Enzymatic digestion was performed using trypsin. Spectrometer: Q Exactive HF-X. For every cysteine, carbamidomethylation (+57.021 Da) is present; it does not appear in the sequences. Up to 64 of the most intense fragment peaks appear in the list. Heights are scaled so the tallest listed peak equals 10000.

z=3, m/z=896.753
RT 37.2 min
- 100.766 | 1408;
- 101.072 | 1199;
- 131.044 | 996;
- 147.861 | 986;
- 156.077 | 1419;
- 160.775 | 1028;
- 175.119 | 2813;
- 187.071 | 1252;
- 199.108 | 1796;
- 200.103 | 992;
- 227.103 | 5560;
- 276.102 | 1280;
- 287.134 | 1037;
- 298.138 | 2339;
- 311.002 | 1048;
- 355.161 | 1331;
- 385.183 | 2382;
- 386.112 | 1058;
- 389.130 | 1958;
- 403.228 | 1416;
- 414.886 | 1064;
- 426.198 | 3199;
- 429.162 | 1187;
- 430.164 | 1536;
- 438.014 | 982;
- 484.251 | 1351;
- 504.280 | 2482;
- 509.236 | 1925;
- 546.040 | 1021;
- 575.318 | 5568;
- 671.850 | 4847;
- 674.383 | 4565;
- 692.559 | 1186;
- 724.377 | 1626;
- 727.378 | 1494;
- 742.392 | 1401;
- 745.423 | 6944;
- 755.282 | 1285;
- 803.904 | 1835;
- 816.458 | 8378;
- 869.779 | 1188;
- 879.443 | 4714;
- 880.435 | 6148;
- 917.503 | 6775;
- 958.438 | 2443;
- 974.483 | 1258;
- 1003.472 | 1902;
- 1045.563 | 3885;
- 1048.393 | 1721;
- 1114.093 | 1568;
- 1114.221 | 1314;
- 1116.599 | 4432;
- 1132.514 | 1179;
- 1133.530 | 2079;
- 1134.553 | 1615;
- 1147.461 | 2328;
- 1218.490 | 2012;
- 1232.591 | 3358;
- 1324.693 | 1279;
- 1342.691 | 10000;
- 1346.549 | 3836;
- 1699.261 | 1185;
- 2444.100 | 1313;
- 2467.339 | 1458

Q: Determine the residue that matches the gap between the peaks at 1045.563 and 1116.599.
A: The peaks are 71.036 apart, matching alanine (A) with residue mass 71.037.

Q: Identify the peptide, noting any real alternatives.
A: ADDSPTGEM[+15.9949]QVAQPEAQTAAVATVER
Match probability: 99%

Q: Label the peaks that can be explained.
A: y1 +R = 175.12; y3 +VE = 403.23; y4 +T = 504.28; y5 +A = 575.32; y6 +V = 674.38; y7 +A = 745.42; y8 +A = 816.46; y9 +T = 917.50; y10 +Q = 1045.56; y11 +A = 1116.60; y13 +PE = 1342.69; y13^2 = 671.85; b2 +AD = 187.07; b4 +DS = 389.13; b10 = 1048.39; b11 +V = 1147.46; b12 +A = 1218.49; b13 +Q = 1346.55; y2-NH3 = 287.13; y13-H2O = 1324.69; b8-H2O = 755.28; int(PT) = 199.11; int(AQ) = 200.10; int(PE) = 227.10; int(M[+15.9949]Q) = 276.10; int(PEA) = 298.14; int(QPE) = 355.16; int(AQPE) = 426.20; imm(Q) = 101.07